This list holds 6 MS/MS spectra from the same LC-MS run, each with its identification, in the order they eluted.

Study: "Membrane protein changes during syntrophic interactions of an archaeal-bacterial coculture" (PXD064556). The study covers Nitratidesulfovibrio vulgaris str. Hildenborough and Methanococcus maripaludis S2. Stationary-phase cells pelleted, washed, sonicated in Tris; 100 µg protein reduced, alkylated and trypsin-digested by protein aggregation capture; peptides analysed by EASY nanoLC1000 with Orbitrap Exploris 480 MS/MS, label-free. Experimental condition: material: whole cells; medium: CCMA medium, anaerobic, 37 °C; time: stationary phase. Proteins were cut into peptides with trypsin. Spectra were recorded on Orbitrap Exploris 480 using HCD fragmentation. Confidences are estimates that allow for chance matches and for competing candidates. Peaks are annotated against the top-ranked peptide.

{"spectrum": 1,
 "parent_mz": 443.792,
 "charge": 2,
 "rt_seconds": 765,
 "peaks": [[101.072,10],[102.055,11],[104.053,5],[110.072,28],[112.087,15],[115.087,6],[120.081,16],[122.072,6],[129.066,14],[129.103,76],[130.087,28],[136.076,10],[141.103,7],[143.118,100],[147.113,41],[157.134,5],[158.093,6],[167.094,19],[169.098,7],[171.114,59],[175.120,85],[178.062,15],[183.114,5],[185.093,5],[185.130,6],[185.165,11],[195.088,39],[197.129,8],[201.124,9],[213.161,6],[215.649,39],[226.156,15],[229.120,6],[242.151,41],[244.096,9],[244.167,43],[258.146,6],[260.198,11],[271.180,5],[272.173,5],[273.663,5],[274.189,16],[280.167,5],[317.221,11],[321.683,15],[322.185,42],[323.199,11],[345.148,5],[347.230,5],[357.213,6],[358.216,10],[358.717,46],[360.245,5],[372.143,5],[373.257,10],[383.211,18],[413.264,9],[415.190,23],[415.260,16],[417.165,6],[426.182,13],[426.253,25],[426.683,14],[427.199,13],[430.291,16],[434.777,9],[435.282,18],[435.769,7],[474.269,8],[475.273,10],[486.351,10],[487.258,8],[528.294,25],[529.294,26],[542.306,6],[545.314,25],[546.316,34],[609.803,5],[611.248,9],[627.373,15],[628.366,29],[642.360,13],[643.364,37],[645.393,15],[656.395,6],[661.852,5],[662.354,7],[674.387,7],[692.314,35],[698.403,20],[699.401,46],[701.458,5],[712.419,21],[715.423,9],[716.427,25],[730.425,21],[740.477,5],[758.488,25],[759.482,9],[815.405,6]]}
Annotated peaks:
* 147.113 = y1
* 260.198 = y2
* 317.221 = y3
* 701.458 = y7
* 758.488 = y8
* 627.373 = b7
* 740.477 = b8
* 129.103 = y1-H2O
* 130.087 = y1-NH3
* 169.098 = b2-NH3
* 434.777 = prec-H2O^2
* 435.282 = prec-NH3^2
Top hit: KGTALVGLK
Chance of being right: 90%
Not ruled out: none
Modified residues: none | Calculated monoisotopic mass: 885.5648 Da | Intensity explained: 14% | Species: Methanococcus maripaludis

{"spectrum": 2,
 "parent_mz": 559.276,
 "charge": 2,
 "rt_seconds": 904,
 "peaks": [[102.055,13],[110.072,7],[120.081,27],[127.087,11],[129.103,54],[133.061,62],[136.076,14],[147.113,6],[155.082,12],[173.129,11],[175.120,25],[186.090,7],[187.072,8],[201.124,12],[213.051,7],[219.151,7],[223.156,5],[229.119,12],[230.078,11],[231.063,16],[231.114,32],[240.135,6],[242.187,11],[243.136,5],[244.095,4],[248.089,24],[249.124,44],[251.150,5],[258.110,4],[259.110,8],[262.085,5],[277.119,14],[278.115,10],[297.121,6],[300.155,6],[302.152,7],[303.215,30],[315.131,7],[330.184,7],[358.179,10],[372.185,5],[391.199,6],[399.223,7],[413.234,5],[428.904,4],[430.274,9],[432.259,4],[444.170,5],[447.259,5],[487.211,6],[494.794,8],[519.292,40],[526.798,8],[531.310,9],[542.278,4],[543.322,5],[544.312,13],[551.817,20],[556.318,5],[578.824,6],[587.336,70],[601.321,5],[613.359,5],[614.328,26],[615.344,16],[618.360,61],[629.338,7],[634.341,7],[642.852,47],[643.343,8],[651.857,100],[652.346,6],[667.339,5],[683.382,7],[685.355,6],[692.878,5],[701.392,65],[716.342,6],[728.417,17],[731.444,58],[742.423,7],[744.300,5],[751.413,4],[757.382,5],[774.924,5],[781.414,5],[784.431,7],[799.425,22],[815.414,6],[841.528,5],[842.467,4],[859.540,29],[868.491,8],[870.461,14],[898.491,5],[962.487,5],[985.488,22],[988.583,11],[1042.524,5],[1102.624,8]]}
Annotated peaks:
* 133.061 = y1
* 248.089 = y2
* 242.187 = b2
* 613.359 = b5
* 799.425 = b7
* 870.461 = b8
* 985.488 = b9
* 230.078 = y2-H2O
* 231.063 = y2-NH3
* 781.414 = b7-H2O
* 842.467 = a8
* 102.055 = imm. E
Top hit: LKLEEDAADN
Chance of being right: 90%
Not ruled out: none
Modified residues: none | Calculated monoisotopic mass: 1116.5299 Da | Intensity explained: 14% | Species: Nitratidesulfovibrio vulgaris

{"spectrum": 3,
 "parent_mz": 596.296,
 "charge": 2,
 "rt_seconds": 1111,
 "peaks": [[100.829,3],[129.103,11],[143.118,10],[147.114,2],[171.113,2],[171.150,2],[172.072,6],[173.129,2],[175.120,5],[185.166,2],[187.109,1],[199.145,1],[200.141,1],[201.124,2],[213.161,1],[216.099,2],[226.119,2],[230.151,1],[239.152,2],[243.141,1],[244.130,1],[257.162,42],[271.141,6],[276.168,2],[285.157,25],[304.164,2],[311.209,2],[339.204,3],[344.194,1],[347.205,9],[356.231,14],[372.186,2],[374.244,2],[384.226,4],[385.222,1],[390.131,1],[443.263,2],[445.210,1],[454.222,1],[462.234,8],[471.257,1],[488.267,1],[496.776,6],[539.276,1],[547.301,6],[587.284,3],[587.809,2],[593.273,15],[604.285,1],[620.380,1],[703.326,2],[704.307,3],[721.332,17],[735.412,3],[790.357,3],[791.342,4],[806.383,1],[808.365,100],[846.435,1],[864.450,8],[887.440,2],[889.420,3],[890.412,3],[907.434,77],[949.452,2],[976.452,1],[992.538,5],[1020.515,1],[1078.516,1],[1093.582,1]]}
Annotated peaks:
* 175.120 = y1
* 276.168 = y2
* 347.205 = y3
* 462.234 = y4
* 593.273 = y5
* 721.332 = y6
* 808.365 = y7
* 907.434 = y8
* 454.222 = y8^2
* 1020.515 = y9
* 539.276 = y10^2
* 172.072 = b3
* 285.157 = b4
* 384.226 = b5
* 471.257 = b6
* 445.210 = y4-NH3
* 703.326 = y6-H2O
* 704.307 = y6-NH3
* 790.357 = y7-H2O
* 791.342 = y7-NH3
* 889.420 = y8-H2O
* 890.412 = y8-NH3
* 257.162 = a4
* 356.231 = a5
* 443.263 = a6
* 143.118 = int GI-CO
* 171.113 = int GI
* 185.166 = int IV-CO
* 187.109 = int VS
* 213.161 = int IV
* 216.099 = int SQ
Top hit: GGGIVSQMDATR
Chance of being right: 99%
Not ruled out: none
Modified residues: none | Calculated monoisotopic mass: 1190.5714 Da | Intensity explained: 79% | Species: Methanococcus maripaludis
Probably co-isolated: VTKEDFVGGLK (2+, m/z 596.84): y1 147.114, b2 201.124, y4 374.244, y6 620.380, y7 735.412, y8 864.450

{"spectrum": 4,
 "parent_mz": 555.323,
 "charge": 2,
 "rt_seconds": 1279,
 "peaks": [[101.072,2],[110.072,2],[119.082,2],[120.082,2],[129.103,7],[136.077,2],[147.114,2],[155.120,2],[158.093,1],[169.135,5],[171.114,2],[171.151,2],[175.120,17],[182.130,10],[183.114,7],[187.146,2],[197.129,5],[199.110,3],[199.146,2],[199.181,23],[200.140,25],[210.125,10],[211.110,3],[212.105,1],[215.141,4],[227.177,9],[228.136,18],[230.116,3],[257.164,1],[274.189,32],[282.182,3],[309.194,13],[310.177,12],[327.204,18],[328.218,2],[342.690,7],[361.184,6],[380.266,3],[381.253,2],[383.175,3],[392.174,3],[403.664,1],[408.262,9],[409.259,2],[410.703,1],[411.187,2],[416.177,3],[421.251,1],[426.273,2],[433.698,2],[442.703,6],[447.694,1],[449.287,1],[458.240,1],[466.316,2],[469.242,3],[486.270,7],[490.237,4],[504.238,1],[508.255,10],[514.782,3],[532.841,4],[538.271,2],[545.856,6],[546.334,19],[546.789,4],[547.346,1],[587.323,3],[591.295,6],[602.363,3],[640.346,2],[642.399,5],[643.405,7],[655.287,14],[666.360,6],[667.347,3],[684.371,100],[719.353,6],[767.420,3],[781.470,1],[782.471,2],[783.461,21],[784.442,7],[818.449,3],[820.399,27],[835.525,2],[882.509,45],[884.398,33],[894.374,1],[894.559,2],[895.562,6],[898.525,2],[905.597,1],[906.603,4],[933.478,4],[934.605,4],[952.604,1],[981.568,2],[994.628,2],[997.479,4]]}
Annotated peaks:
* 175.120 = y1
* 274.189 = y2
* 486.270 = y4
* 587.323 = y5
* 684.371 = y6
* 342.690 = y6^2
* 882.509 = y8
* 981.568 = y9
* 228.136 = b2
* 327.204 = b3
* 426.273 = b4
* 158.093 = y1-NH3
* 257.164 = y2-NH3
* 469.242 = y4-NH3
* 666.360 = y6-H2O
* 667.347 = y6-NH3
* 210.125 = b2-H2O
* 211.110 = b2-NH3
* 309.194 = b3-H2O
* 310.177 = b3-NH3
* 408.262 = b4-H2O
* 818.449 = b8-H2O
* 101.072 = a1
* 200.140 = a2
* 169.135 = int VP-CO
* 171.114 = int PT-CO
* 171.151 = int VV-CO
* 197.129 = int VP
* 199.110 = int PT
* 199.146 = int VV
* 411.187 = int PTPD
Top hit: QVVVPTPDVR
Chance of being right: 99%
Not ruled out: none
Modified residues: none | Calculated monoisotopic mass: 1108.6241 Da | Intensity explained: 51% | Species: Nitratidesulfovibrio vulgaris
Probably co-isolated: LLTQM[Oxidation]FGER (2+, m/z 555.79): b2 227.177, y3 361.184, y4 508.255, y5 655.287, y7 884.398, y8 997.479

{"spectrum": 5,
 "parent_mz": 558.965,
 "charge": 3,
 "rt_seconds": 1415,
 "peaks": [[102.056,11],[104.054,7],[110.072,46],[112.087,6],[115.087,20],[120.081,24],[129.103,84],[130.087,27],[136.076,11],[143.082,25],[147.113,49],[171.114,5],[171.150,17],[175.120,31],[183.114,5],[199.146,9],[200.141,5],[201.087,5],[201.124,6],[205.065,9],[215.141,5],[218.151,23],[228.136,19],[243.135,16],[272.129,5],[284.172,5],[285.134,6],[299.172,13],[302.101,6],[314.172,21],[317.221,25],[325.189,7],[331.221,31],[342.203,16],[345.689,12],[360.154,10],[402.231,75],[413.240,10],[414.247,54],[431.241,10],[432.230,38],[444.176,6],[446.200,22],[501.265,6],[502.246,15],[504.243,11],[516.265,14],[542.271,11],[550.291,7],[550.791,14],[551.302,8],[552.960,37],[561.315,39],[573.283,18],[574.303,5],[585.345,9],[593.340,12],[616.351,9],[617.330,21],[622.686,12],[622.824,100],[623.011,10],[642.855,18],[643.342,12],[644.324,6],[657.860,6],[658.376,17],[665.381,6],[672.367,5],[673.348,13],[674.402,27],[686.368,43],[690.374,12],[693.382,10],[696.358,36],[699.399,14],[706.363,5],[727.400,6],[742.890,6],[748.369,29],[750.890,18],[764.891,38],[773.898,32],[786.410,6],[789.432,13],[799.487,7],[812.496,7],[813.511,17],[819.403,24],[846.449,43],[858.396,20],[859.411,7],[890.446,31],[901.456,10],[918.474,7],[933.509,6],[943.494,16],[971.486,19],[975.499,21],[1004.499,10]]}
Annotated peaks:
* 147.113 = y1
* 284.172 = y2
* 431.241 = y3
* 446.200 = b4
* 622.824 = b11^2
* 696.358 = b12^2
* 764.891 = b13^2
* 129.103 = y1-H2O
* 130.087 = y1-NH3
* 550.291 = y9-NH3^2
* 552.960 = prec-H2O^3
* 360.154 = int PDF
* 110.072 = imm. H
* 112.087 = imm. R-NH3
* 120.081 = imm. F
Top hit: SRSDLFGLRPDFHK
Chance of being right: 90%
Not ruled out: none
Modified residues: none | Calculated monoisotopic mass: 1673.8638 Da | Intensity explained: 28% | Species: Nitratidesulfovibrio vulgaris

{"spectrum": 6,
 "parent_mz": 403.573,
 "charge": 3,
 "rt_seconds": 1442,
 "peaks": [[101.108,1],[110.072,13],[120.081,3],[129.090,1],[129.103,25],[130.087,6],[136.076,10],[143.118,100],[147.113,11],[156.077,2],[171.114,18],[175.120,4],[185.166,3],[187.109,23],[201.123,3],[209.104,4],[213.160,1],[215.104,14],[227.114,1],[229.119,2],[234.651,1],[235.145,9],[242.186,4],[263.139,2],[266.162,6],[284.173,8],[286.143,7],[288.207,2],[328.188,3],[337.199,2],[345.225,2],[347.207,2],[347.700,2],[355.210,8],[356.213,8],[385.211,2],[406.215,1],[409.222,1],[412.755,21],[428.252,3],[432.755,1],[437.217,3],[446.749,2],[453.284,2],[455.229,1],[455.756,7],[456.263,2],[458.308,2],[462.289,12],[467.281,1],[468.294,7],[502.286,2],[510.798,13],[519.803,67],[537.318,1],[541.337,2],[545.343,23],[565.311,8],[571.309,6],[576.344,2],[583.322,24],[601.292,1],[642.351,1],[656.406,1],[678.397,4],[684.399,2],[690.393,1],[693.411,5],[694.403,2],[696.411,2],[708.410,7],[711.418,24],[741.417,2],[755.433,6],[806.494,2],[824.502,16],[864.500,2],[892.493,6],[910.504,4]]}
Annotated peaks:
* 147.113 = y1
* 284.173 = y2
* 355.210 = y3
* 468.294 = y4
* 234.651 = y4^2
* 583.322 = y5
* 711.418 = y6
* 356.213 = y6^2
* 824.502 = y7
* 412.755 = y7^2
* 462.289 = y8^2
* 519.803 = y9^2
* 576.344 = y10^2
* 171.114 = b2
* 286.143 = b3
* 385.211 = b4
* 741.417 = b7
* 129.103 = y1-H2O
* 130.087 = y1-NH3
* 266.162 = y2-H2O
* 337.199 = y3-H2O
* 565.311 = y5-H2O
* 693.411 = y6-H2O
* 347.207 = y6-H2O^2
* 347.700 = y6-NH3^2
* 806.494 = y7-H2O
* 453.284 = y8-H2O^2
* 510.798 = y9-H2O^2
* 143.118 = a2
* 185.166 = int VL-CO
* 187.109 = int DV-CO
* 201.123 = int LD-CO
* 209.104 = int AH
* 213.160 = int VL
* 215.104 = int DV
* 229.119 = int LD
* 242.186 = int LK
* 328.188 = int LDV
* 428.252 = int KDIA
* 437.217 = int DIAH
* 101.108 = imm. K
* 110.072 = imm. H
Top hit: GLDVLKDIAHK
Chance of being right: 99%
Not ruled out: none
Modified residues: none | Calculated monoisotopic mass: 1207.6925 Da | Intensity explained: 79% | Species: Methanococcus maripaludis